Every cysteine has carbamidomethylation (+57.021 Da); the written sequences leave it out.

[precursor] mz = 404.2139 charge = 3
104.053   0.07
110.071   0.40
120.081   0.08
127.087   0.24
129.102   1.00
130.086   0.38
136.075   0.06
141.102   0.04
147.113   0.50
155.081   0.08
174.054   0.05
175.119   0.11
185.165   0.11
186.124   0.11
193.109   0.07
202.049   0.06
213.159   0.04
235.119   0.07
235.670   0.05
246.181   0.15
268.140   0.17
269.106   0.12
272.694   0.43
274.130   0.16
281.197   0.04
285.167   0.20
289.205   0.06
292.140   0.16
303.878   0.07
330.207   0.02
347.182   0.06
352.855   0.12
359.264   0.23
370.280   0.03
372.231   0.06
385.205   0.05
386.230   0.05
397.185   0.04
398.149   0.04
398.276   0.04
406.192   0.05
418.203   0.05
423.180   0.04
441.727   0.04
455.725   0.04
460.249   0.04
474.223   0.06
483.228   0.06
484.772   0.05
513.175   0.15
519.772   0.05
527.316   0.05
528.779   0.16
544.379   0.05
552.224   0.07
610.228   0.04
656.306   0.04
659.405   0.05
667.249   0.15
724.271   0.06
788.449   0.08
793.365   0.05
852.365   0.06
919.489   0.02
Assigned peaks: {"y_1 +K": 147.11, "y_2 +V": 246.18, "y_3 +L": 359.26, "y_5 +GK": 544.38, "y_5^2+": 272.69, "y_6 +D": 659.41, "y_6^2+": 330.21, "y_7 +E": 788.45, "y_8 +M": 919.49, "y_8^2+": 460.25, "y_9^2+ +H": 528.78, "y_9^3+": 352.86, "y_10^3+ +P": 385.21, "b_2 +GP": 155.08, "b_3 +H": 292.14, "b_4 +M": 423.18, "b_5 +E": 552.22, "b_6 +D": 667.25, "b_7 +G": 724.27, "b_8 +K": 852.37, "b_9^2+ +L": 483.23, "y_1-18": 129.10, "y_1-17": 130.09, "y_4-17^2+": 235.67, "y_9-18^2+": 519.77, "b_3-18": 274.13, "b_9-18^2+": 474.22, "a_2": 127.09, "int LV-28": 185.17, "int GK": 186.12, "int LV": 213.16, "int PH": 235.12, "int HM": 269.11, "int HME": 398.15, "int GKLV": 398.28, "int HMED": 513.18, "int PHMED": 610.23, "M immonium": 104.05, "H immonium": 110.07}
Putative IDs:
- GPHMEDGKLVK (high)
Mods: none | Formula: C52H87N15O16S | Theoretical neutral mass: 1209.6176 Da | Backbone bonds with an ion: 10 of 10 | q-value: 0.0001 | Protein match: Ribosomal protein uL3-like (RPL3L, Q92901) | Organism: Homo sapiens | Order not fixed by the main ion series: none

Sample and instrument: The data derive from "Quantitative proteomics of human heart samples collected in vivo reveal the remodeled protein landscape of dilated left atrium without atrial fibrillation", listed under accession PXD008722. Sample source (organism): Homo sapiens. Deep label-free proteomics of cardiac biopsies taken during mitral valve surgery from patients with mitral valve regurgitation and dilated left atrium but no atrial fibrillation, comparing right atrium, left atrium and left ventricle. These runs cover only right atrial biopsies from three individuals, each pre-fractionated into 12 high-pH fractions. Sample conditions: material: right atrium biopsy; clinical group: mitral valve regurgitation; fraction: 6. Digestion of the proteins employed trypsin. The measurements used Q Exactive as the mass spectrometer and HCD for fragmentation.